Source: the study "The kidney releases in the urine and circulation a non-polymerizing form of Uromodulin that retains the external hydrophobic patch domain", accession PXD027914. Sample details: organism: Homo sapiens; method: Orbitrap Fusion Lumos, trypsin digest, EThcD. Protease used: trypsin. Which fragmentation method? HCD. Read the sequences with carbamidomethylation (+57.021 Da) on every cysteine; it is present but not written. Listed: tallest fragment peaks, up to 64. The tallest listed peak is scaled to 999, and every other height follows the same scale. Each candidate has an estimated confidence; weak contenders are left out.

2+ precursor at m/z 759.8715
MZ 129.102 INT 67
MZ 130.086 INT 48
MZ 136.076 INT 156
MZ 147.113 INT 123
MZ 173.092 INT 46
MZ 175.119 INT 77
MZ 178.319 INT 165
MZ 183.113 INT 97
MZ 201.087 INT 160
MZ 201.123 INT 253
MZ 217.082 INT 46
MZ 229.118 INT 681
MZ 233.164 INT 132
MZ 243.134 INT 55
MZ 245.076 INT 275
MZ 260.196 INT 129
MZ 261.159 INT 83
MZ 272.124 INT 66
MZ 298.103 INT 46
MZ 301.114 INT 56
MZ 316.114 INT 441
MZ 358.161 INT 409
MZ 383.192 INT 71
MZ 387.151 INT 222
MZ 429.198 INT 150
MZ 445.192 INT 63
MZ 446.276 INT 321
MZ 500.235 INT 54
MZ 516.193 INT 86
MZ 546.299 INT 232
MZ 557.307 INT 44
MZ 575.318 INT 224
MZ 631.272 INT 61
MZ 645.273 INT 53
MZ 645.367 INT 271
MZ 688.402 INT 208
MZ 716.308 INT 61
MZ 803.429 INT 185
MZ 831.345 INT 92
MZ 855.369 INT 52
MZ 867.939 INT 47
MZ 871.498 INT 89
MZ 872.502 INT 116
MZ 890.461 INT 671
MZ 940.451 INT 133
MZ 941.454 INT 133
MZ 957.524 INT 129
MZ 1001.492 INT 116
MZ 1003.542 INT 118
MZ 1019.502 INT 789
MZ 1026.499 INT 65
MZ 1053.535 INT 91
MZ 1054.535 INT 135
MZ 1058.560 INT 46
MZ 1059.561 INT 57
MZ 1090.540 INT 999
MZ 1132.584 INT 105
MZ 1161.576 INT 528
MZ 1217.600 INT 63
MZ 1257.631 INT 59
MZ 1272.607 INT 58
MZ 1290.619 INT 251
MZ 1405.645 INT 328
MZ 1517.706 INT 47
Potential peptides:
  IDEAAESDIEWLK (secure)
Elemental formula: C67H103N15O25 | Calculated mass: 1517.7250 Da | Bond coverage: 12 of 12 | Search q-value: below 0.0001
Fragment matches: y1-H2O at 129.102; y1-NH3 at 130.086; y1 at 147.113; internal-EA-CO at 173.092; internal-EA at 201.087; a2 at 201.123; internal-ES at 217.082; b2 at 229.118; internal-IE at 243.134; internal-DE at 245.076; y2 at 260.196; internal-EAA at 272.124; internal-DEA-H2O at 298.103; internal-DEA at 316.114; b3 at 358.161; internal-DEAA at 387.151; b4 at 429.198; internal-ESDI at 445.192; y3 at 446.276; b5 at 500.235; y4-H2O at 557.307; y4 at 575.318; y5 at 688.402; b7 at 716.308; y6 at 803.429; y7 at 890.461; y8-H2O at 1001.492; y8 at 1019.502; y9 at 1090.540; y10 at 1161.576; y11-H2O at 1272.607; y11 at 1290.619; y12 at 1405.645